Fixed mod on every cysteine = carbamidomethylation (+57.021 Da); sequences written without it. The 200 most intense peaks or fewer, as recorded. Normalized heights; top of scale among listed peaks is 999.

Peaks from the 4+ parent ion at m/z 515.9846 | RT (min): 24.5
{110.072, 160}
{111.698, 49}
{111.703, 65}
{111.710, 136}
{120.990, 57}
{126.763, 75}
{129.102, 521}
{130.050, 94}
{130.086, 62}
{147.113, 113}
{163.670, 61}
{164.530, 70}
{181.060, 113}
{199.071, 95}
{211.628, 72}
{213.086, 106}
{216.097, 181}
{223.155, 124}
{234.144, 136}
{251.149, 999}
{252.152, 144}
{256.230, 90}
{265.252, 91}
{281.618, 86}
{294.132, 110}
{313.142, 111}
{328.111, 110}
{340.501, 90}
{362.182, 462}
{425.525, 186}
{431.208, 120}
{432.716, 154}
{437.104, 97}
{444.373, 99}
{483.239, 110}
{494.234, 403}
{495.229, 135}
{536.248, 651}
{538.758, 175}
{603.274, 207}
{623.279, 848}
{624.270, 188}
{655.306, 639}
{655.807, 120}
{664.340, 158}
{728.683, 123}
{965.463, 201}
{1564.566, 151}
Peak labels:
147.11  y1 +K
234.14  y2 +S
536.25  y6
664.34  y7 +K
432.72  y9++ +AE
965.46  y10 +T
483.24  y10++
655.31  y13++ +SQE
251.15  b2 +HL
494.23  b4 +EN
623.28  b5 +E
129.10  y1-H2O
130.09  y1-NH3
538.76  y11-H2O++
603.27  y12-NH3++
362.18  b3-H2O
223.16  a2
216.10  int. SQ
110.07  Imm-H
252.15  b2 isotope
655.81  y13++ isotope
Proposed sequence: HLENEESQETAEKGGGMSK, 99%
Mods: none
Molecular formula: C82H133N25O35S
Calculated monoisotopic mass: 2059.9117 Da
Intensity explained: 70%
Precursor neutral mass: 2059.909 Da

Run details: This one is from Homo sapiens. Digest: trypsin. Fragmentation used: HCD.